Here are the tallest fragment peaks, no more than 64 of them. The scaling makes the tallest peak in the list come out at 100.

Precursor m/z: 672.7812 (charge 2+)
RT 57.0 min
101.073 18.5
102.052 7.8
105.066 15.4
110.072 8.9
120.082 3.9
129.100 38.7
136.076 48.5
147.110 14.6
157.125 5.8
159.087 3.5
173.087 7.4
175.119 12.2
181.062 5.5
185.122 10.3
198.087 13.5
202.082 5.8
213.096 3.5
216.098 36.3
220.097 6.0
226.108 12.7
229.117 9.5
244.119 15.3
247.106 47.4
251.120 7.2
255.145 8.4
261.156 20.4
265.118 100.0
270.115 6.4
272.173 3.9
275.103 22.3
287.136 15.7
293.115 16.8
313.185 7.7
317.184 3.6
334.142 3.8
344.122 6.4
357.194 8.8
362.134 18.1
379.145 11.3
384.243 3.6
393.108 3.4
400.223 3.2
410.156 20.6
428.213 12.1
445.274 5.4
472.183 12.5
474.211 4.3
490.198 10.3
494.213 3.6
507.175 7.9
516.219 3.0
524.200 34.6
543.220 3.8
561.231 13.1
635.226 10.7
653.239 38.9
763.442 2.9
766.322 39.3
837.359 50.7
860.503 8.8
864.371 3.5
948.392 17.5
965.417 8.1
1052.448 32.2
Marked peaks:
y1 +K 147.110
y2 +N 261.156
y3 +C(mmts) 410.156
y4 +N 524.200
y5 +E 653.239
y6 +L 766.322
y7 +A 837.359
y8 +Q 965.417
y9 +S 1052.448
b2 +EY 293.115
y4-17 507.175
y5-18 635.226
y8-17 948.392
y8-18^2 474.211
b2-18 275.103
b3-18 362.134
b4-18 490.198
b5-18 561.231
a2 265.118
SQ-18 internal 198.087
SQ internal 216.098
SQA internal 287.136
QAL internal 313.185
SQAL internal 400.223
ALEN internal 428.213
Q immonium 101.073
Y immonium 136.076
Candidate: EYSQALENC(mmts)NK
Certainty: firm, 99%
Other possibilities: -
Mods: methylthio (MMTS) blocking on C9 | Formula: C54H85N15O21S2 | Calculated mass: 1343.5486 Da | Mass error: -0.5 ppm | Cleavages seen: 9 of 10 | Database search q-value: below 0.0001 | Precursor neutral mass: 1343.548 Da

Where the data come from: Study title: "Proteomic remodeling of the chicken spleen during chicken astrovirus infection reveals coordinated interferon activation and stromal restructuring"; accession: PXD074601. Species of origin: Gallus gallus. Conditions of this sample: strain: specific-pathogen-free White Leghorn; material: spleen; time: 4 days post-infection. enzyme=trypsin. Mass spectrometer used: Q Exactive.